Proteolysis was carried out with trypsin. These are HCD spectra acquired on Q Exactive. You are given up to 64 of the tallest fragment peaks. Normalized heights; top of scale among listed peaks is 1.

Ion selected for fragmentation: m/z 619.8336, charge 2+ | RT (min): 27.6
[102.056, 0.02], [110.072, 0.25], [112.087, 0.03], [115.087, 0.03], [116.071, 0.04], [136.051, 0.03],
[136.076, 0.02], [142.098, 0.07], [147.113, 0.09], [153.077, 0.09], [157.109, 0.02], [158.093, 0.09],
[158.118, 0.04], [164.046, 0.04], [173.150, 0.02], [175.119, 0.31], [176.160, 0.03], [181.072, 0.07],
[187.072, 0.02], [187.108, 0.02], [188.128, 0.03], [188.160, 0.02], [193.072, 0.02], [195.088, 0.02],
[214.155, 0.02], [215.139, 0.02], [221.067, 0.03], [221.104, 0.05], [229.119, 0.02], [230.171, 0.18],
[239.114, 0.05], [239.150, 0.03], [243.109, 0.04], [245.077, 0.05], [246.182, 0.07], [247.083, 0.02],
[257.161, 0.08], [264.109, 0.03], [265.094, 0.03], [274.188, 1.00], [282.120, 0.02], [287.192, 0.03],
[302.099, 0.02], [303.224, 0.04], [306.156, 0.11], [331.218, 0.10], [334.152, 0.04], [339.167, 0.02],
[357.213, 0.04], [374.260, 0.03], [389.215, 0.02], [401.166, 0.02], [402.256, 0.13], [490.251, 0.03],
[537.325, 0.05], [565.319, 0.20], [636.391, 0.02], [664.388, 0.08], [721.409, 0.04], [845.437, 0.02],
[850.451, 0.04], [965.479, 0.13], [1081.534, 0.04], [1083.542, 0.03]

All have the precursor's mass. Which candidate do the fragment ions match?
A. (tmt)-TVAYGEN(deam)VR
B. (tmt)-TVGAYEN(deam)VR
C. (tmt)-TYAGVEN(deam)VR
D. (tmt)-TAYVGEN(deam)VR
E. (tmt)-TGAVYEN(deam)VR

D

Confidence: very high
Interpreted peaks: immonium E (102.06), immonium R-17 (112.09), immonium Y (136.08), y(1)-18 (157.11), y(1)-17 (158.09), y(1) (175.12), internal GE (187.07), cleaved tag (230.17), internal EN(deam) (245.08), y(2)-17 (257.16), y(2) (274.19), internal GEN(deam) (302.10), a(1) (303.22), b(1) (331.22), a(2) (374.26), y(3) (389.22), internal VGEN(deam) (401.17), b(2) (402.26), a(3) (537.33), b(3) (565.32), a(4) (636.39), b(4) (664.39), b(5) (721.41), b(6) (850.45), b(7) (965.48)